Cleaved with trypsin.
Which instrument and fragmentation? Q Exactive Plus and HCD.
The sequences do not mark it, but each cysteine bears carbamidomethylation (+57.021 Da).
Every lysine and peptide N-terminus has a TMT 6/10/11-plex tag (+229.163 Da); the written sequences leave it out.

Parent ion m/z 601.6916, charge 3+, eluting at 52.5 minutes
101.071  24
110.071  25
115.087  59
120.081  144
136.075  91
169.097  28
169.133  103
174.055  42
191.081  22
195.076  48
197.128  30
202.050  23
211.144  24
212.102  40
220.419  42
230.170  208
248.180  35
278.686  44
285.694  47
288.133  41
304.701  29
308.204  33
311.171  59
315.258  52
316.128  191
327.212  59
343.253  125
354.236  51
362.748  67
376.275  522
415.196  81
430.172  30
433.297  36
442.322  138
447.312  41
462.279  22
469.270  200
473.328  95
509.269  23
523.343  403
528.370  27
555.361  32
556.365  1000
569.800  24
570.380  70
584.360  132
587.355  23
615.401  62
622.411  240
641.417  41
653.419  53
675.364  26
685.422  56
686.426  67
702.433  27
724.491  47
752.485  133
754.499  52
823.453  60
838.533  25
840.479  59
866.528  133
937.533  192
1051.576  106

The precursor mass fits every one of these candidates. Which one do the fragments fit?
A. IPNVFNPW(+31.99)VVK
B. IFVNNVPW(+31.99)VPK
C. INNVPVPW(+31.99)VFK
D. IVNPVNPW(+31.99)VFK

Answer: D
Matches among the b and y ions: 3 for A, 3 for B, 8 for C and 13 for D.

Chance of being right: 0.90
Labelled peaks:
376.275  y1+
523.343  y2+
622.411  y3+
840.479  y4+
937.533  y5+
469.270  y5++
1051.576  y6+
343.253  b1+
442.322  b2+
556.365  b3+
653.419  b4+
752.485  b5+
866.528  b6+
823.453  y4-NH3+
315.258  a1+
528.370  a3+
724.491  a5+
838.533  a6+
169.133  internal-PV-CO
197.128  internal-PV
212.102  internal-NP
288.133  internal-PW(+31.99)-CO
311.171  internal-VNP
316.128  internal-PW(+31.99)
415.196  internal-PW(+31.99)V
430.172  internal-NPW(+31.99)
120.081  F immonium
230.170  whole tag